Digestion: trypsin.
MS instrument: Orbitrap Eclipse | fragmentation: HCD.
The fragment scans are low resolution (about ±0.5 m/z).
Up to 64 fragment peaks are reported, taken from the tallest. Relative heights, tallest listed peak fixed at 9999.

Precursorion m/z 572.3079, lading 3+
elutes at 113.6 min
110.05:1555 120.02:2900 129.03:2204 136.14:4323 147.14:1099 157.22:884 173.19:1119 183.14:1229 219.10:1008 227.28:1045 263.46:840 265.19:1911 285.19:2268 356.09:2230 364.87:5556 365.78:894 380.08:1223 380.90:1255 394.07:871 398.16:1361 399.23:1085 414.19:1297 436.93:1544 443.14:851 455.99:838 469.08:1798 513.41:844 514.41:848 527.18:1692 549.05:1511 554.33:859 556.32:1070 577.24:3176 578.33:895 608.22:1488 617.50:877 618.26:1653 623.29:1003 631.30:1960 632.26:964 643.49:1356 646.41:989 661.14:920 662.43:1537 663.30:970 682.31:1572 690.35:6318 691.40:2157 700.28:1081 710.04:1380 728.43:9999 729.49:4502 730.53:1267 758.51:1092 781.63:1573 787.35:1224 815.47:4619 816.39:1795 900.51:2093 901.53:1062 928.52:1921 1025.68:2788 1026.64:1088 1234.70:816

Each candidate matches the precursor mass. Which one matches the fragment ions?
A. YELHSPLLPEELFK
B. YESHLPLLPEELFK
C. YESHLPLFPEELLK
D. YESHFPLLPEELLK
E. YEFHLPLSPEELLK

Best fit: E

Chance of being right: 99%
Ion assignments: 110.05 [imm. H]; 120.02 [imm. F]; 136.14 [imm. Y]; 147.14 [y1]; 265.19 [a2]; 364.87 [y6(2+)]; 513.41 [y9(2+)]; 577.24 [b4]; 578.33 [b4 13C]; 631.30 [y5]; 632.26 [y5 13C]; 690.35 [b5]; 691.40 [b5 13C]; 728.43 [y6]; 729.49 [y6 13C]; 787.35 [b6]; 815.47 [y7]; 816.39 [y7 13C]; 900.51 [b7]; 901.53 [b7 13C]; 928.52 [y8]; 1025.68 [y9]; 1026.64 [y9 13C]